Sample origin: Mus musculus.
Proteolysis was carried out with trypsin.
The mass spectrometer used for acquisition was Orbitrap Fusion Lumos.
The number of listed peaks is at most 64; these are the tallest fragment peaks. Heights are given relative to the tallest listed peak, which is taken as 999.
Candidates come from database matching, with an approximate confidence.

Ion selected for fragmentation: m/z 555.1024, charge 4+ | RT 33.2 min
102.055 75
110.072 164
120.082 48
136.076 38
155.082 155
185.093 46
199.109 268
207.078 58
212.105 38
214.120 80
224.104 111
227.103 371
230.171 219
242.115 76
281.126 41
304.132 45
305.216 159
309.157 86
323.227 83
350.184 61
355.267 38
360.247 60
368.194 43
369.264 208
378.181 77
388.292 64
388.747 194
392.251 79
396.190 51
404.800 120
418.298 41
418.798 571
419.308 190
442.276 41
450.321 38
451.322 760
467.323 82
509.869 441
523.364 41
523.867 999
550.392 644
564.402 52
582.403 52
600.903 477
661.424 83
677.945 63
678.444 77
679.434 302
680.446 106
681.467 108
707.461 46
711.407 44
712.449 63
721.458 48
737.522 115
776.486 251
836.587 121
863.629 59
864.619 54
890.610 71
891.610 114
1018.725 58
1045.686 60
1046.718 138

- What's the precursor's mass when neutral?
  2216.380 Da, obtained as 4 × (m/z − 1.00728).

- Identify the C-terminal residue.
  Lysine, written K.

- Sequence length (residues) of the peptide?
  Residue count: 13.

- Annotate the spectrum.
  [(451.322, "y1"), (550.392, "y2"), (679.434, "y3"), (776.486, "y4"), (388.747, "y4++"), (737.522, "b1"), (369.264, "b1++"), (836.587, "b2"), (418.798, "b2++"), (467.323, "b3++"), (1046.718, "b4"), (523.867, "b4++"), (600.903, "b6++"), (677.945, "b8++"), (721.458, "b9++"), (661.424, "y3-H2O"), (712.449, "b9-H2O++"), (1018.725, "a4"), (155.082, "PG internal"), (185.093, "SP internal"), (199.109, "PE-CO internal"), (212.105, "GPG internal"), (224.104, "PGS-H2O internal"), (227.103, "PE internal"), (242.115, "PGS internal"), (309.157, "PGPG internal"), (396.190, "PGPGS internal"), (102.055, "E immonium"), (305.216, "intact tag"), (678.444, "b8++ M+1")]

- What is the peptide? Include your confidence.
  {"[TMTpro]-K[TMTpro]VPLPGPGSPEVK[TMTpro]": 0.99}